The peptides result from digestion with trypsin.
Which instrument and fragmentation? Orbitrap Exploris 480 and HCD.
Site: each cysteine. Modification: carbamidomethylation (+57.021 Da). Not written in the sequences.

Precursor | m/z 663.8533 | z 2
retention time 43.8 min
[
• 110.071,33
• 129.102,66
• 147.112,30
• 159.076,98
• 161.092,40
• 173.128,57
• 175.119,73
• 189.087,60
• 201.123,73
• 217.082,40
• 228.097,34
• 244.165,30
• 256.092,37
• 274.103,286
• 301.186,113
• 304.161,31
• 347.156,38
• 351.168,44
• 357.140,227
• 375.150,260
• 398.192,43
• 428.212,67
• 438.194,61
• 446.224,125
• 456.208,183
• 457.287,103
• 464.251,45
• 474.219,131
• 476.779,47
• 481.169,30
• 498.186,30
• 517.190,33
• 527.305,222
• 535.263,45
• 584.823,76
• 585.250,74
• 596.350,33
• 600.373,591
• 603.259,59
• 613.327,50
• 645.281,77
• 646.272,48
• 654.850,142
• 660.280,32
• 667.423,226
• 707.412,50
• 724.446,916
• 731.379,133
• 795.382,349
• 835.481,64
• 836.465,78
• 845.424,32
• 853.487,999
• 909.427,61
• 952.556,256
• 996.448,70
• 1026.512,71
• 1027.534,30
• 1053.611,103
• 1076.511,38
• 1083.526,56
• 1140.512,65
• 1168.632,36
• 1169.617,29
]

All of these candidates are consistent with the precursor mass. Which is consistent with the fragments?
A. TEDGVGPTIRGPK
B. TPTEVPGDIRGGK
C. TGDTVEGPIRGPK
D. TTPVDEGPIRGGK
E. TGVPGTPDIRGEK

C
b and y ion matches: 7 for A, 3 for B, 21 for C, 3 for D and 5 for E.

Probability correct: 99%
Assigned peaks: y1+ (147.112), y2+ (244.165), y3+ (301.186), y4+ (457.287), y6+ (667.423), y7+ (724.446), y8+ (853.487), y9+ (952.556), y9++ (476.779), y10+ (1053.611), y10++ (527.305), y11+ (1168.632), y11++ (584.823), y12++ (613.327), b2+ (159.076), b3+ (274.103), b4+ (375.150), b5+ (474.219), b6+ (603.259), b7+ (660.280), b10+ (1026.512), y1-H2O+ (129.102), y7-NH3+ (707.412), y8-H2O+ (835.481), y8-NH3+ (836.465), b3-H2O+ (256.092), b4-H2O+ (357.140), b5-H2O+ (456.208), b6-H2O+ (585.250), a4+ (347.156), a5+ (446.224), precursor-H2O++ (654.850), internal TV-CO (173.128), internal TV (201.123), internal DT (217.082)
Probable co-eluting peptide: STGSSNPYNM(+15.99)VR, 2+, precursor 664.80. Ions: y1+ (175.119), b2+ (189.087), y4+ (535.263), y6+ (795.382), y7+ (909.427), y8+ (996.448), y10+ (1140.512)